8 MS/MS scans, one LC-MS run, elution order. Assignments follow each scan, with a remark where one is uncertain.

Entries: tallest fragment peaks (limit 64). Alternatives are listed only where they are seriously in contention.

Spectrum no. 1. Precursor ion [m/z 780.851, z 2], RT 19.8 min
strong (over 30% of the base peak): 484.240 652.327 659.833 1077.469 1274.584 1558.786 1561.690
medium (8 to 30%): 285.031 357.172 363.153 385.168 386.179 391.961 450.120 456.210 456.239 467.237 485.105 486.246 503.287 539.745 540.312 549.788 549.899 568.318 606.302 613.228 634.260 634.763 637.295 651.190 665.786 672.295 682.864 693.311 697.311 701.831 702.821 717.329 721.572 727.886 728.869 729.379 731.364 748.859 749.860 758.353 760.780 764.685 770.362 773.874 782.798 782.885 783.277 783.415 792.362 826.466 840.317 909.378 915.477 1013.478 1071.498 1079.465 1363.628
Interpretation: TGEPVPAPQDM(+15.99)M(+15.99)QK, good
Molecular formula: C64H105N17O24S2
Calculated monoisotopic mass: 1559.6960 Da
Explained intensity: 22%
Bond coverage: 5 of 13
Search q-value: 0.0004
Observed mass: 1559.687 Da
Order not fixed by the main ion series: T1-G2, P6-A7, P8-K14
Peaks accounted for: 385.168 (b4), 484.240 (b5), 637.295 (y11^2), 652.327 (b7), 693.311 (y12-NH3^2), 701.831 (y12^2), 731.364 (b8-H2O), 748.859 (precursor-CH4SO^2), 909.378 (y7), 1077.469 (y9)

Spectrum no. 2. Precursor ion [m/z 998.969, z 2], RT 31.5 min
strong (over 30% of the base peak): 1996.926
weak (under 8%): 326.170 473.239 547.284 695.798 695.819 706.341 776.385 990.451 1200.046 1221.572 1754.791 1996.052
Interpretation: LETFVDANGKEMDDVASR, tentative
Observed mass: 1995.923 Da
Peaks accounted for: 326.170 (b3-H2O), 473.239 (b4-H2O), 547.284 (y5), 695.798 (y13-NH3^2), 776.385 (b7), 990.451 (precursor-NH3^2), 1221.572 (y11), 1754.791 (y16), 1996.926 (precursor)

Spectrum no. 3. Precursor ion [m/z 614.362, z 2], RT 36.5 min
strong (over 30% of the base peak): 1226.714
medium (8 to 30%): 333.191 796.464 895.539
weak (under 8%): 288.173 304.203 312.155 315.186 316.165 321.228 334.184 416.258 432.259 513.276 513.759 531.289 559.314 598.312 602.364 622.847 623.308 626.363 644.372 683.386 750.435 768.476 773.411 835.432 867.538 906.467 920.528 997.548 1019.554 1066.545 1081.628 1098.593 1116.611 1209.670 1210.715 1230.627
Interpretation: RQEVLGLVWK, firm
Molecular formula: C57H94N16O14
Calculated monoisotopic mass: 1226.7135 Da
Explained intensity: 29%
Bond coverage: 6 of 9
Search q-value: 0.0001
Observed mass: 1226.709 Da
Order not fixed by the main ion series: R1-V4
Peaks accounted for: 316.165 (y2-NH3), 333.191 (y2), 432.259 (y3), 513.276 (b4), 602.364 (y5), 626.363 (b5), 683.386 (b6), 768.476 (a7), 796.464 (b7), 867.538 (a8), 895.539 (b8), 1081.628 (b9)

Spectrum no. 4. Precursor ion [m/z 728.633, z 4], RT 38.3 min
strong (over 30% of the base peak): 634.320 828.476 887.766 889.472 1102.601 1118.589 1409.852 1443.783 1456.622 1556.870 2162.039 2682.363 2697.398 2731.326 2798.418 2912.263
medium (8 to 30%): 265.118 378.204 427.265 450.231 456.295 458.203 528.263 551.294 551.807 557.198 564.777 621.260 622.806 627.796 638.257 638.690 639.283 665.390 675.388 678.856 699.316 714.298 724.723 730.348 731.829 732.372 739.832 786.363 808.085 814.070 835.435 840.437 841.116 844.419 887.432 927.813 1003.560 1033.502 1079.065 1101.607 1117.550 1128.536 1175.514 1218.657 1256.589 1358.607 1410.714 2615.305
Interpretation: ITYIQHDGAEQVIDVKPGLTVMEGAVK, good
Molecular formula: C129H211N33O41S
Calculated monoisotopic mass: 2910.5161 Da
Explained intensity: 34%
Bond coverage: 10 of 26
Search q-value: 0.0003
Observed mass: 2910.503 Da
Order not fixed by the main ion series: I4-E10, D14-K16, P17-V21, M22-A25, V26-K27
Peaks accounted for: 378.204 (b3), 551.294 (y11^2), 564.777 (b10^2), 634.320 (y6), 828.476 (y16^2), 889.472 (b25^3), 1101.607 (y11), 1102.601 (y11 iso1), 1128.536 (b10), 1256.589 (b11), 1443.783 (y14), 1556.870 (y15), 2697.398 (y25), 2798.418 (y26)

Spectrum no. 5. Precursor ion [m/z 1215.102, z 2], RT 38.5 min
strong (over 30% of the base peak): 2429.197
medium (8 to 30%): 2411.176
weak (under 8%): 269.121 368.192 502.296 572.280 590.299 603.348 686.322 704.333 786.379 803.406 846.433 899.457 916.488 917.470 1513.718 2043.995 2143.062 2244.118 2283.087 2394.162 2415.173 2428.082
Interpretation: NATVGFNVIGTTSSYAQDTNQLK, firm
Molecular formula: C104H165N29O38
Calculated monoisotopic mass: 2428.1870 Da
Explained intensity: 90%
Bond coverage: 12 of 22
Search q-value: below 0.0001
Observed mass: 2428.189 Da
Order not fixed by the main ion series: N1-A2, G5-F6, G10-Y15, Q17-D18, N20-L22
Peaks accounted for: 269.121 (b3-H2O), 368.192 (b4-H2O), 502.296 (y4), 572.280 (b6-H2O), 590.299 (b6), 603.348 (y5), 686.322 (b7-H2O), 704.333 (b7), 786.379 (b8-NH3), 803.406 (b8), 846.433 (y7), 899.457 (b9-NH3), 916.488 (b9), 917.470 (y8), 1513.718 (y14), 2043.995 (y19), 2143.062 (y20), 2244.118 (y21), 2283.087 (b22), 2429.197 (precursor)

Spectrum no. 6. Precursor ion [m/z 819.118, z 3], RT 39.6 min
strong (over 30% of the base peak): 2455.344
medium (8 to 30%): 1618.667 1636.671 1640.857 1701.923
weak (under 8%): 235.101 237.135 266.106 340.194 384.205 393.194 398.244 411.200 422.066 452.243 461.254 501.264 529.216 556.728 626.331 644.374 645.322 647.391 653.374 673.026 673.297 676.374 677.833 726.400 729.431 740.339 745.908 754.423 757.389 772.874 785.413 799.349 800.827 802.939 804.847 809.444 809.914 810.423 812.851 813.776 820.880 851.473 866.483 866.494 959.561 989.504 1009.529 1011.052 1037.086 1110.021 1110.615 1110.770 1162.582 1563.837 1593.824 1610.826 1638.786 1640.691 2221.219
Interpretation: HVFLEKPPGVTVGEVHELAAVAR, good
Molecular formula: C112H179N31O31
Calculated monoisotopic mass: 2454.3383 Da
Explained intensity: 44%
Bond coverage: 9 of 22
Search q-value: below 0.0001
Observed mass: 2454.332 Da
Order not fixed by the main ion series: H1-V2, L4-E5, P8-V10, T11-E14, E17-R23
Peaks accounted for: 237.135 (b2), 384.205 (b3), 626.331 (b5), 676.374 (y13^2), 729.431 (y7), 745.908 (b14^2), 754.423 (b6), 802.939 (y16^2), 851.473 (b7), 866.483 (y8), 1701.923 (y17), 2455.344 (precursor)

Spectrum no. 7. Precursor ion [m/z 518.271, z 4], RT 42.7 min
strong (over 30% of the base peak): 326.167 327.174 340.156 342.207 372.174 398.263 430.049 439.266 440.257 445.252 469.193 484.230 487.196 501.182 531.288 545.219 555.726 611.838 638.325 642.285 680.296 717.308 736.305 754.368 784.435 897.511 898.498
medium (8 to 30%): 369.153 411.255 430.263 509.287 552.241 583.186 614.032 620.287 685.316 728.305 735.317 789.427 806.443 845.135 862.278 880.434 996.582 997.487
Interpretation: TFEELDIPEVLLSGDHKK, good
Molecular formula: C93H148N22O31
Calculated monoisotopic mass: 2069.0681 Da
Explained intensity: 30%
Bond coverage: 6 of 17
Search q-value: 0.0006
Observed mass: 2069.055 Da
Order not fixed by the main ion series: T1-L5, P8-E9, L12-K18
Peaks accounted for: 326.167 (int DIP), 327.174 (y6-H2O^2), 372.174 (int EEL), 440.257 (y8-H2O^2), 509.287 (y4-H2O), 611.838 (y11^2), 620.287 (b5), 717.308 (b6-H2O), 735.317 (b6), 784.435 (y7), 897.511 (y8), 996.582 (y9)

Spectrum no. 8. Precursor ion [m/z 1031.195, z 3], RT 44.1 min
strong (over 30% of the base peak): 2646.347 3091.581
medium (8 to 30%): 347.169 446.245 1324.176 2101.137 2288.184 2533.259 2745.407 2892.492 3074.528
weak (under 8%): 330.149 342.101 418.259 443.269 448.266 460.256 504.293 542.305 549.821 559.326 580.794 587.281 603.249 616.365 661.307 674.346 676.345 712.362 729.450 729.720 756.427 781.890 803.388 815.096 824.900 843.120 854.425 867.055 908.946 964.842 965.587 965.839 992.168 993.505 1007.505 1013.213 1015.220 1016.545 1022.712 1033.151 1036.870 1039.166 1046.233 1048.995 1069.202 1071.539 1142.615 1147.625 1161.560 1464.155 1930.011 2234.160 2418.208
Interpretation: AQFVLDEGMAVVADHPVTNEPAAIIGVAEK, good
Molecular formula: C137H219N35O44S
Calculated monoisotopic mass: 3090.5696 Da
Explained intensity: 67%
Bond coverage: 12 of 29
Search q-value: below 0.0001
Observed mass: 3090.563 Da
Order not fixed by the main ion series: A1-Q2, G8-M9, A10-V11, V12-A23, I25-G26, A28-K30
Peaks accounted for: 330.149 (b3-NH3), 347.169 (b3), 446.245 (b4), 542.305 (b5-NH3), 559.326 (b5), 616.365 (y6), 674.346 (b6), 729.450 (y7), 803.388 (b7), 1161.560 (b11), 2101.137 (y21), 2418.208 (y24), 2533.259 (y25), 2646.347 (b26), 2745.407 (b27), 2892.492 (y28), 3091.581 (precursor)

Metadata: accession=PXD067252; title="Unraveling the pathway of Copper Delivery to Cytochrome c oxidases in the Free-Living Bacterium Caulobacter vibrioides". Sample origin: Caulobacter vibrioides NA1000. The sample: strain: NA1000; material: whole cells. Cleavage enzyme: trypsin. MS instrument: timsTOF Pro.